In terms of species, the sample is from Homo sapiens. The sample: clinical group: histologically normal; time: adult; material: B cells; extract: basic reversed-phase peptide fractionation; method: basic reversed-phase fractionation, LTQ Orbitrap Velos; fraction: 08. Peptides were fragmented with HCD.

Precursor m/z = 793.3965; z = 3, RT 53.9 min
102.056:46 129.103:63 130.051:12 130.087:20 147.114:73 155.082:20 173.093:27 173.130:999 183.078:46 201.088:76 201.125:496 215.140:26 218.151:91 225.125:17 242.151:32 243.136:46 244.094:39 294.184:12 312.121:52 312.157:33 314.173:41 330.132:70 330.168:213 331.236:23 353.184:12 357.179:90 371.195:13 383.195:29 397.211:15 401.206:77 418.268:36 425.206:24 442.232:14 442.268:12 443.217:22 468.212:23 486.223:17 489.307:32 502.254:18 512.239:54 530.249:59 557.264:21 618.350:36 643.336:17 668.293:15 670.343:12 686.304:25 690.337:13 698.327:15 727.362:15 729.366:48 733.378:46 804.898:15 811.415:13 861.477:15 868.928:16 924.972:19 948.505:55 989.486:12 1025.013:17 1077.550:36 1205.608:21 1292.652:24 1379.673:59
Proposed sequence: SLEAELQDISSQESKDEASLAK
Match probability: 0.99
Chemical formula: C98H164N26O42
Cleavages seen: 18 of 21
Protein's organism: Homo sapiens
Order not shown by the fragments: S1-L2, Q7-I9
Labelled peaks:
m/z 102.06: E immonium
m/z 129.10: y1-H2O
m/z 130.09: y1-NH3
m/z 147.11: y1
m/z 173.09: internal EA-CO
m/z 173.13: a2
m/z 183.08: internal EA-H2O
m/z 201.09: internal EA
m/z 201.13: b2
m/z 215.14: internal LE-CO
m/z 218.15: y2
m/z 225.13: internal LE-H2O
m/z 242.15: internal LQ
m/z 243.14: internal LE
m/z 244.09: internal QD
m/z 312.12: internal EAE-H2O
m/z 312.16: b3-H2O
m/z 314.17: internal LEA
m/z 330.13: internal EAE
m/z 330.17: b3
m/z 331.24: y3
m/z 353.18: internal ELQ-H2O
m/z 357.18: internal LQD
m/z 371.20: internal ELQ
m/z 383.20: b4-H2O
m/z 401.21: b4
m/z 418.27: y4
m/z 442.23: internal AELQ
m/z 443.22: internal LEAE
m/z 486.22: internal ELQD
m/z 489.31: y5
m/z 502.25: a5
m/z 512.24: b5-H2O
m/z 530.25: b5
m/z 618.35: y6
m/z 643.34: b6
m/z 690.34: y13^2
m/z 733.38: y7
m/z 861.48: y8
m/z 924.97: y17^2
m/z 948.51: y9
m/z 989.49: y18^2
m/z 1025.01: y19^2
m/z 1077.55: y10
m/z 1205.61: y11
m/z 1292.65: y12
m/z 1379.67: y13